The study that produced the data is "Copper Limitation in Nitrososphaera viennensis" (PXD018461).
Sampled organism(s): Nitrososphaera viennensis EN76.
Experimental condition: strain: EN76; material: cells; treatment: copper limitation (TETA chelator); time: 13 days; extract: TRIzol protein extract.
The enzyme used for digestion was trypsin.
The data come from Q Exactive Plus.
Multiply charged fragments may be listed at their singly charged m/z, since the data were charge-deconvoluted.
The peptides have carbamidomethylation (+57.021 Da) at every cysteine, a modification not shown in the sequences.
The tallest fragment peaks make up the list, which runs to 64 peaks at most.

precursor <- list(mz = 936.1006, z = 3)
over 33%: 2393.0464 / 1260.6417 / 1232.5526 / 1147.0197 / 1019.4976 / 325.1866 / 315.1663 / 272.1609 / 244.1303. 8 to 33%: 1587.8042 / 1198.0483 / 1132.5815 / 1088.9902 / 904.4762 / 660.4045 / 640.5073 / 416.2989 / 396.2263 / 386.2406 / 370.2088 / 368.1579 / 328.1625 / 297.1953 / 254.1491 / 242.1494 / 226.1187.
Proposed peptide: VATAATDDDTEEAQQQIDETEELRK
Match probability: 0.90
Also possible: none close
Calculated monoisotopic mass: 2805.2788 Da | Cleavages seen: 10 of 24 | Source protein: Protein GrpE (grpE, A0A060HU74) | Position in protein: 2-26 | Species: Nitrososphaera viennensis | Residues the ladder does not order: V1-T3, T6-D7, D8-E12, A13-Q15, E19-E22, L23-K25
Identified fragments: 226.1187 ATA-H2O internal, 242.1494 QI internal, 244.1303 ATA internal, 254.1491 b(3)-H2O+, 272.1609 b(3)+, 315.1663 ATAA internal, 325.1866 b(4)-H2O+, 328.1625 AQQ internal, 370.2088 QQI internal, 396.2263 b(5)-H2O+, 416.2989 y(3)+, 904.4762 y(7)+, 1019.4976 y(8)+, 1088.9902 y(18)++, 1132.5815 y(9)+, 1232.5526 y(21)++, 1260.6417 y(10)+, 1587.8042 y(13)+, 2393.0464 y(20)+